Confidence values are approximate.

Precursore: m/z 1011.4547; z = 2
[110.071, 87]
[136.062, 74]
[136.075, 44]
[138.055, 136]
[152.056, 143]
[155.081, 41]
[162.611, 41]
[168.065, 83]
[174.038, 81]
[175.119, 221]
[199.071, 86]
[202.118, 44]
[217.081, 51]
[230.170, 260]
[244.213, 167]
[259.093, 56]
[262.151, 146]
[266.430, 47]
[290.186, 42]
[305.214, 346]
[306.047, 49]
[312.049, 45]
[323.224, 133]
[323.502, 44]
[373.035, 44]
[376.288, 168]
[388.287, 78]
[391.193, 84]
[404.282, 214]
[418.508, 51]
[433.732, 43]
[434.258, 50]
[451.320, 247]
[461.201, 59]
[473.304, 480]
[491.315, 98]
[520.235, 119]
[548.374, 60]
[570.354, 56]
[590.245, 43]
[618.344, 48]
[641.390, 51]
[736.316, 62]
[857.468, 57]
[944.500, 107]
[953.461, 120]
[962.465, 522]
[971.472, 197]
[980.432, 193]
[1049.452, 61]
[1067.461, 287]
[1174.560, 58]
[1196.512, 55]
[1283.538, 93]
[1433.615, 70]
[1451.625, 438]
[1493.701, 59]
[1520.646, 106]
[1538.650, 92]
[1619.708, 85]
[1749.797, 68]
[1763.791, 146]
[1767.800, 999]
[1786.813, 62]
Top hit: (tmtpro)-VS(ph)PASESPFSEEESR (confidence 99%)
Chemical formula: C76[13C]7H130N19[15N]2O35P
Precursor error: -0.1 ppm
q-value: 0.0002
Observed mass: 2020.895 Da
Peak annotations: prec-H3PO4^2+ (962.465); b2-H3PO4 (473.304); y13 (1451.625); intact tag (305.214); y9 (1067.461); y1 (175.119); b1 (404.282); y8 (980.432); a1 (376.288); y2 (262.151); y4 (520.235); b7-H3PO4 (944.500); y14-H3PO4 (1520.646); y11 (1283.538); internal-SE-H2O (199.071); y3 (391.193); y13-H2O (1433.615); b14-H3PO4 (1749.797); y6 (736.316); y9-H2O (1049.452); internal-ESPF (461.201); b6-H3PO4 (857.468); internal-EE (259.093); b3-H3PO4 (570.354); y10 (1196.512); b4-H3PO4 (641.390); internal-SE (217.081); y10-NH3^2+ (590.245)

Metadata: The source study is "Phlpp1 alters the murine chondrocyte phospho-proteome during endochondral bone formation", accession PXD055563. Sample: Mus musculus. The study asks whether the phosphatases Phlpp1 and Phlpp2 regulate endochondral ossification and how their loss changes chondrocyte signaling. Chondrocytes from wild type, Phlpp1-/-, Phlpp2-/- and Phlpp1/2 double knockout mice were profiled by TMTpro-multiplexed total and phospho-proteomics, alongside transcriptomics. Conditions of this sample: material: chondrocytes; extract: phosphopeptide enriched (Fe-NTA); fraction: 04. Proteolysis was carried out with trypsin. Recorded on Orbitrap Fusion Lumos.